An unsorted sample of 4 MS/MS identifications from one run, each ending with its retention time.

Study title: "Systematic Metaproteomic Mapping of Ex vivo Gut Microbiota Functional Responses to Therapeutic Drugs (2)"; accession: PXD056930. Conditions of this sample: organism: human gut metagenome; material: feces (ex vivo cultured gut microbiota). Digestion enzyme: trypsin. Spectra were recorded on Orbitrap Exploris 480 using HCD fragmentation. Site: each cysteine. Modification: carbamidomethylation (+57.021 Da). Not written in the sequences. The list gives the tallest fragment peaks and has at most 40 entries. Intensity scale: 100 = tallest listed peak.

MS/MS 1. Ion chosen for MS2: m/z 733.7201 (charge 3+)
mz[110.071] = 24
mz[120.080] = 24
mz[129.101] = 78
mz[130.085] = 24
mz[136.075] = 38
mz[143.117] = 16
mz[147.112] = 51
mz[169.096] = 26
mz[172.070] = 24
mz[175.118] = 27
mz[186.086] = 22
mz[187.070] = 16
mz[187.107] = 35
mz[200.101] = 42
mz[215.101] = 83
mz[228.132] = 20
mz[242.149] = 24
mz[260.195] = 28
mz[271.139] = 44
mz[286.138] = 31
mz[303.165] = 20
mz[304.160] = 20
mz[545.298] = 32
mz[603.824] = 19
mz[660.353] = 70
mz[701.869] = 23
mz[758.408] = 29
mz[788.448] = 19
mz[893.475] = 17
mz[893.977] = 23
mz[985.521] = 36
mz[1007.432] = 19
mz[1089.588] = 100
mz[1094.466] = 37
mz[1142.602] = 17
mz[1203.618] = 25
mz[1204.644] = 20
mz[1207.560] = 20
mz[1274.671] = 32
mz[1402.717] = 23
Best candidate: VDAQGNVIQANPGFKPSSEIK
Confidence: 99%
Runners-up: none in contention
Fragment annotation: 1089.59 = y10, 215.10 = b2, 129.10 = y1-H2O, 660.35 = y6, 147.11 = y1, 271.14 = internal-GNV, 200.10 = internal-AQ, 187.11 = a2, 1274.67 = y12, 545.30 = y10++, 286.14 = b3, 758.41 = y14++, 260.20 = y2, 120.08 = F immonium, 172.07 = internal-GN, 242.15 = internal-IQ, 130.09 = y1-NH3, 1402.72 = y13, 893.98 = y17++ 13C, 701.87 = y13++, 186.09 = internal-QG, 788.45 = y7, 893.48 = y17++, 187.07 = internal-DA
Elution time: 27.9 minutes

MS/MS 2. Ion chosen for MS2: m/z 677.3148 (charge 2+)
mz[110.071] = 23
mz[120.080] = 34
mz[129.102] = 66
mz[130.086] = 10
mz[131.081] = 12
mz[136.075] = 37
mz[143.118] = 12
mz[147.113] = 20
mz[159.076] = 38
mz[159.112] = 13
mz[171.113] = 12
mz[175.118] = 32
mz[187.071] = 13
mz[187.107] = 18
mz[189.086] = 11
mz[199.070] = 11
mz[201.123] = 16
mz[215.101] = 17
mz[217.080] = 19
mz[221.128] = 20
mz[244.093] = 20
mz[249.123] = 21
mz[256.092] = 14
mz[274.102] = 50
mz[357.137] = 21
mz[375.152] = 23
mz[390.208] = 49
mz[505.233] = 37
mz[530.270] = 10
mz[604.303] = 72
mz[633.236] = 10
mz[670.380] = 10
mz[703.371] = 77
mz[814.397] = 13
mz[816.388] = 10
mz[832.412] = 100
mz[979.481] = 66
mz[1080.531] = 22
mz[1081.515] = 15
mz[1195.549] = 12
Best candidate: TGDTFEVVDTNR
Confidence: 99%
Runners-up: none in contention
Fragment annotation: 832.41 = y7, 703.37 = y6, 604.30 = y5, 979.48 = y8, 274.10 = b3, 390.21 = y3, 159.08 = b2, 505.23 = y4, 120.08 = F immonium, 175.12 = y1, 375.15 = b4, 1080.53 = y9, 357.14 = b4-H2O, 249.12 = internal-TF, 221.13 = internal-TF-CO, 217.08 = internal-DT, 187.11 = internal-VD-CO, 215.10 = internal-VD, 256.09 = b3-H2O, 814.40 = y7-H2O, 131.08 = a2, 1195.55 = y10, 189.09 = internal-DT-CO, 199.07 = internal-DT-H2O
Elution time: 25.0 minutes

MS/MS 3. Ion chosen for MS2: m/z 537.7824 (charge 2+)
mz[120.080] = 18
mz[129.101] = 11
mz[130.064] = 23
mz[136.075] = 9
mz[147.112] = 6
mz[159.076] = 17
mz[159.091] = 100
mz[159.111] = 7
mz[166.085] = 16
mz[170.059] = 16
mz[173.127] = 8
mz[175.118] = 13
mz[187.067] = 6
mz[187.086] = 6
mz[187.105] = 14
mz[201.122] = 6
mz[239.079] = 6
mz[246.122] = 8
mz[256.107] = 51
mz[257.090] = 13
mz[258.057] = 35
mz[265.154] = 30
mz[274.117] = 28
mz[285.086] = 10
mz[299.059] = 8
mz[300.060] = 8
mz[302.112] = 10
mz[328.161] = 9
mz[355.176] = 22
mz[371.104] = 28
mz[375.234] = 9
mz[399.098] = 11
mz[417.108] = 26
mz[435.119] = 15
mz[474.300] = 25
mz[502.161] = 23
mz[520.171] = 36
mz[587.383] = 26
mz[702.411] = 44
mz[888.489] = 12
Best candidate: DAWDIVLSR
Confidence: 99%
Runners-up: none in contention
Fragment annotation: 159.09 = W immonium, 702.41 = y6, 587.38 = y5, 474.30 = y4, 159.08 = a2, 175.12 = y1, 888.49 = y7, 375.23 = y3, 187.07 = b2
Elution time: 43.1 minutes

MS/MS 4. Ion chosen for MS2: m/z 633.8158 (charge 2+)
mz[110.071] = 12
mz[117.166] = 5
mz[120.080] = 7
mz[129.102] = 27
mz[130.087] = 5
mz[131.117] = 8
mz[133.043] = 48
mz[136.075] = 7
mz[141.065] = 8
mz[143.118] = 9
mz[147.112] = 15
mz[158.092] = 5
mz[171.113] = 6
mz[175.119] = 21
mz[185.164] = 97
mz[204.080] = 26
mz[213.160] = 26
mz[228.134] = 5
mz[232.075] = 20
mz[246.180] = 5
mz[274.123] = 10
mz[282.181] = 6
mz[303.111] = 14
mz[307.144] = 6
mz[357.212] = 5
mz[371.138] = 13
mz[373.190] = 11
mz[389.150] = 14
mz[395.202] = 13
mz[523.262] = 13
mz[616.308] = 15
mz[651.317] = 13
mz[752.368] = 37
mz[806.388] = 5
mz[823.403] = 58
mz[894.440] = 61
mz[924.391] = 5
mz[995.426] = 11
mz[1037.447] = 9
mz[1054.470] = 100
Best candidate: VICAATQQGYR
Confidence: 99%
Runners-up: none in contention
Fragment annotation: 1054.47 = y9, 185.16 = a2, 894.44 = y8, 823.40 = y7, 133.04 = C(cam) immonium, 752.37 = y6, 204.08 = internal-CA-CO, 213.16 = b2, 175.12 = y1, 232.08 = internal-CA, 616.31 = b6, 303.11 = internal-CAA, 651.32 = y5, 523.26 = y4, 395.20 = y3, 373.19 = b3, 274.12 = internal-IC, 1037.45 = y9-NH3, 136.08 = Y immonium, 158.09 = y1-NH3
Elution time: 16.0 minutes